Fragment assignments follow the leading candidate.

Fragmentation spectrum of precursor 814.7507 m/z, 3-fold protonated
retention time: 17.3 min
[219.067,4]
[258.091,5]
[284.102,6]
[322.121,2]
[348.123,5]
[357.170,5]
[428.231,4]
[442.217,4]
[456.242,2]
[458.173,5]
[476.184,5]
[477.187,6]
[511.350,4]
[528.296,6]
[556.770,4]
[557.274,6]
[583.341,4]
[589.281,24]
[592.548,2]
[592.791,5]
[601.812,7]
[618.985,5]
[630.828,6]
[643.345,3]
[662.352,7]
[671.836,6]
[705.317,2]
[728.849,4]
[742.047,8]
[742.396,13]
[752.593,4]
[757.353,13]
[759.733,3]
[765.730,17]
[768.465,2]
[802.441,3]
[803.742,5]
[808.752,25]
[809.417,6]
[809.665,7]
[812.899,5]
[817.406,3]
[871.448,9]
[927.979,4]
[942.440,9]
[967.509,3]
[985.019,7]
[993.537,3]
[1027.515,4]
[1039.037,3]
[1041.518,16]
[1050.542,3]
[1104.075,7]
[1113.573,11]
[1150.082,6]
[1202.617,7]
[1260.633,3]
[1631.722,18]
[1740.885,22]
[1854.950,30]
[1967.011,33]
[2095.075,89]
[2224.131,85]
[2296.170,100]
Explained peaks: 556.770 is b11^2+, 589.281 is y5, 601.812 is y11^2+, 728.849 is b15^2+, 742.396 is y15-NH3^2+, 757.353 is b7, 808.752 is precursor-H2O^3+, 812.899 is b17-NH3^2+, 942.440 is b9, 1039.037 is b21-H2O^2+, 1041.518 is b10, 1104.075 is b22-NH3^2+, 1202.617 is y11, 1740.885 is b18, 1967.011 is b20, 2095.075 is b21, 2224.131 is b22, 2296.170 is y22-H2O
Best candidate: GAQKAWDNAVAAGTDGKVILQEAE (0.90)
PTMs: none | Monoisotopic mass: 2441.2187 Da | Intensity explained: 63% | Backbone bonds with an ion: 11 of 23 | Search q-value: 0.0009 | Source protein: Lupus La protein (ssb-1, O01806) | Position in protein: 279-302 | Precursor neutral mass: 2441.230 Da | Stretches of unproven order: G1-D7, N8-A9, A12-G13, T14-D15, G16-V18, A23-E24

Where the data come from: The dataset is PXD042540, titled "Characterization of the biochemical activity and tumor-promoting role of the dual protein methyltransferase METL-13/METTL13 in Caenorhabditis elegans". The specimen is from Caenorhabditis elegans. Proteins were subjected to digestion with Glu-C.